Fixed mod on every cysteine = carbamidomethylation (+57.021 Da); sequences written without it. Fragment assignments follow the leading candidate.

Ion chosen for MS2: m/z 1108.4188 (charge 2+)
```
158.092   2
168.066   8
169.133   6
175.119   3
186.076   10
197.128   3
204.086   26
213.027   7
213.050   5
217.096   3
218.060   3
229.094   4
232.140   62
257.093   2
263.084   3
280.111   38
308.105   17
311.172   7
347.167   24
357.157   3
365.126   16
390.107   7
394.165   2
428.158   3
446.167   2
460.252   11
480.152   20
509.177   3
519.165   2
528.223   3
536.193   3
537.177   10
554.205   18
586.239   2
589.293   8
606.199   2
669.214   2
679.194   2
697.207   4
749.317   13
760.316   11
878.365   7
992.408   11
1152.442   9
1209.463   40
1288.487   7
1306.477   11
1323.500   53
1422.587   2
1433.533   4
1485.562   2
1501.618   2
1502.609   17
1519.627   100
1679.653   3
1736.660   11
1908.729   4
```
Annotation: 175.119: y1, 232.140: y2, 347.167: y3, 460.252: y4, 589.293: y5, 749.317: y6, 878.365: y7, 992.408: y8, 1152.442: y9, 1209.463: y10, 1323.500: y11, 1422.587: y12, 1519.627: y13, 760.316: y13++, 1679.653: y14, 1736.660: y15, 1908.729: y17, 308.105: b2, 365.126: b3, 480.152: b4, 537.177: b5, 697.207: b6, 158.092: y1-NH3, 1306.477: y11-NH3, 1501.618: y13-H2O, 1502.609: y13-NH3, 519.165: b5-H2O, 679.194: b6-H2O, 280.111: a2, 509.177: a5, 669.214: a6, 169.133: int PV-CO, 197.128: int PV, 218.060: int GC, 311.172: int PVN, 357.157: int CPV, 390.107: int GDGC, 528.223: int PVNGC
Proposed sequence: CFGDGCPVNGCNECEIDGR, probability 0.99
Calculated mass: 2214.8187 Da
Precursor error: +2.0 ppm
Taxon: Dreissena polymorpha
Measured neutral mass: 2214.823 Da
Residues whose order the peaks leave open: C1-F2

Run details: The sample analysed here came from Dreissena polymorpha. Proteolysis: trypsin. Instrument | Q Exactive HF.